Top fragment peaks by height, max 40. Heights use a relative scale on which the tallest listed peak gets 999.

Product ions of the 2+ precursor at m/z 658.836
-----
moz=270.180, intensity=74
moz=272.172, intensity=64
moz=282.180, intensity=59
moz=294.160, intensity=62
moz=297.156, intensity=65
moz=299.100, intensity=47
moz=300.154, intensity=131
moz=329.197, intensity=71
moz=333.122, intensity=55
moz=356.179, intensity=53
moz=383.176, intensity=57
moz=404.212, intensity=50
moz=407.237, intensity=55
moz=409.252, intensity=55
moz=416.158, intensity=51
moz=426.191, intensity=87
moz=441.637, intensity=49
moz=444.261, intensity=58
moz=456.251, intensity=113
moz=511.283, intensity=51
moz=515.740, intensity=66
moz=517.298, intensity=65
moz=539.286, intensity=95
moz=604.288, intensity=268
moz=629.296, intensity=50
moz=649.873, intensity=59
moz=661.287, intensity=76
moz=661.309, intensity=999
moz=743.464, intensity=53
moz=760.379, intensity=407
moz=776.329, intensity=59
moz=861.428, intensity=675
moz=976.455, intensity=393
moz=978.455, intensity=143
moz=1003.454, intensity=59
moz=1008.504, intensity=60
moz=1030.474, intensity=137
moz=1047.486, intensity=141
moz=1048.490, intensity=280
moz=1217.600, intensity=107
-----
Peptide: VGIADTVGC(+57.02)ATPR
Probability: 0.99
Next best: n/a
Theoretical neutral mass: 1315.6554 Da
Intensity explained: 69%
Cleavages seen: 9 of 12
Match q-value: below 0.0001
Taxon: Schizosaccharomyces pombe
Stretches of unproven order: G2-I3, A10-T11, P12-R13
Fragment matches:
  270.18 b3
  272.17 y2
  300.15 internal-IAD
  333.12 internal-C(+57.02)AT
  444.26 y4
  456.25 b5
  515.74 y10-NH3++
  539.29 b6-H2O
  604.29 y5
  661.31 y6
  760.38 y7
  861.43 y8
  976.46 y9
  1030.47 y10-NH3
  1047.49 y10
  1217.60 y12

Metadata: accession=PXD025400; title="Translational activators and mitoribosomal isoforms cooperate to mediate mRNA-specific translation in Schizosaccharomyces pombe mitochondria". Sample origin: Schizosaccharomyces pombe 927. Proteolytic enzyme: trypsin. MS/MS acquired on timsTOF Pro.